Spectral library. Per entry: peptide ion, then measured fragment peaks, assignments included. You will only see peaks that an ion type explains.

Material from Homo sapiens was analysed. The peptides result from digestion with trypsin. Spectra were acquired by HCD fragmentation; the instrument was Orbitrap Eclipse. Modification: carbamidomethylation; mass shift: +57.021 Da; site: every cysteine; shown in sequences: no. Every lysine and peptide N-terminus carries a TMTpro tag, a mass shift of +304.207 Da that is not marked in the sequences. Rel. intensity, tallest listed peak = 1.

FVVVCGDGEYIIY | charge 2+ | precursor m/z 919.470
120.080 / 0.08 (immonium F)
136.075 / 0.52 (immonium Y)
187.070 / 0.10 (int GE)
260.105 / 0.07 (int VC)
305.213 / 0.17 (tag ion)
333.085 / 0.23 (int CGD)
390.106 / 0.13 (int CGDG)
452.281 / 0.29 (b1)
551.349 / 0.45 (b2)
622.423 / 0.07 (a3)
650.417 / 0.92 (b3)
721.490 / 0.08 (a4)
749.485 / 1.00 (b4)
881.520 / 0.10 (a5)
909.514 / 0.20 (b5)
1081.561 / 0.22 (b7)
1138.587 / 0.09 (b8)
1239.634 / 0.09 (a9)
1267.627 / 0.36 (b9)
Conf.: 0.99

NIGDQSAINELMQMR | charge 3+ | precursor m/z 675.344
175.118 / 0.31 (y1)
244.092 / 0.21 (int DQ)
305.213 / 0.52 (tag ion)
419.256 / 0.70 (b1)
434.216 / 0.25 (y3)
532.339 / 0.46 (b2)
565.256 / 0.39 (y4)
589.361 / 0.48 (b3)
678.340 / 0.48 (y5)
704.387 / 0.68 (b4)
807.382 / 0.29 (y6)
901.466 / 0.22 (b6-H2O)
919.475 / 0.24 (b6)
921.424 / 1.00 (y7)
990.513 / 0.34 (b7)
1034.508 / 0.53 (y8)
1105.543 / 0.19 (y9)
1192.576 / 0.23 (y10)
Conf.: 0.99

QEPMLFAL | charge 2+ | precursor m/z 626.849
120.080 / 0.45 (immonium F)
191.117 / 0.11 (int FA-CO)
203.138 / 0.08 (y2)
219.112 / 0.11 (int FA)
233.164 / 0.05 (int LF-CO)
261.158 / 0.04 (int LF)
305.213 / 0.03 (tag ion)
342.183 / 0.02 (int PML)
433.271 / 0.12 (b1)
534.318 / 0.03 (a2)
562.313 / 0.57 (b2)
659.366 / 0.06 (b3)
762.411 / 0.13 (a4)
772.393 / 0.03 (b4-H2O)
790.406 / 1.00 (b4)
875.494 / 0.10 (a5)
903.489 / 0.48 (b5)
1050.556 / 0.04 (b6)
Conf.: 0.99

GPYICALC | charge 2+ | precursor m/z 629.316
179.048 / 0.56 (y1)
292.132 / 0.24 (y2)
345.158 / 0.08 (y3-H2O)
362.235 / 0.23 (b1)
594.355 / 0.12 (a3)
622.350 / 1.00 (b3)
707.440 / 0.10 (a4)
735.434 / 0.57 (b4)
867.469 / 0.06 (a5)
895.463 / 0.29 (b5)
966.497 / 0.17 (b6)
Conf.: 0.99